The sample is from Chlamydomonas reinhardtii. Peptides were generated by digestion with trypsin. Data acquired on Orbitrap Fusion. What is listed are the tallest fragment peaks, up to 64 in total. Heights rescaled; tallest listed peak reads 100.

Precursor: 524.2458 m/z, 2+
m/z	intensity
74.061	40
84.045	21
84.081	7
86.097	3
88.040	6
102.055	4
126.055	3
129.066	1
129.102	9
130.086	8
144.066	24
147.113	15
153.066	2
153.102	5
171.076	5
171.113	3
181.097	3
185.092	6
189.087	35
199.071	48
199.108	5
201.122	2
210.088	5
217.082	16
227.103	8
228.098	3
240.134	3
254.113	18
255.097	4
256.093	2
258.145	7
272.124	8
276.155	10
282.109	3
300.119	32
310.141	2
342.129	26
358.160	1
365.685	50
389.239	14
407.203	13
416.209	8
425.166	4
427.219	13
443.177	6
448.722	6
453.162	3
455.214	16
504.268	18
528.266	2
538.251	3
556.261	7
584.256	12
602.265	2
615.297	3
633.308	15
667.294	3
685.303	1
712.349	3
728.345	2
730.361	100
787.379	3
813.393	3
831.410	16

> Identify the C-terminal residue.
K, that is, lysine.

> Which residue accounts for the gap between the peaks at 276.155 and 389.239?
Between the peaks lies a gap of 113.084, matching leucine or isoleucine (L/I), for which the residue mass is 113.084.

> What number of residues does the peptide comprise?
Its length is 9 residues.

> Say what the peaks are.
y1 +K 147.113, y2 +E 276.155, y3 +I 389.239, y4 +D 504.268, y5 +E 633.308, y6 +P 730.361, y6++ 365.685, y7 +T 831.410, y7++ 416.209, b2 +DT 217.082, y1-H2O 129.102, y1-NH3 130.086, y2-H2O 258.145, y5-H2O 615.297, y6-H2O 712.349, y7-H2O 813.393, y7-H2O++ 407.203, b2-H2O 199.071, b3-H2O 300.119, a1 88.040, a2 189.087, int. TP-CO 171.113, int. TP-H2O 181.097, int. TP 199.108, int. PE 227.103, int. PED 342.129, int. EDI 358.160, int. TPED 443.177, int. PEDI 455.214, int. PEDIE 584.256, Imm-T 74.061, Imm-E-H2O 84.045, Imm-K-NH3 84.081, Imm-L/I 86.097, Imm-E 102.055

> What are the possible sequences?
DTTPEDIEK
Confidence in the match: 99%

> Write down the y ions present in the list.
y1, y2, y3, y4, y5, y6 and y7.

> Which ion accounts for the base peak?
The peak at m/z 730.361 is y6: the last 6 residues (PEDIEK), charge 1+.

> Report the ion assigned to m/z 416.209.
At m/z 416.209 the ion is y7++, which denotes the last 7 residues (TPEDIEK), charge 2+.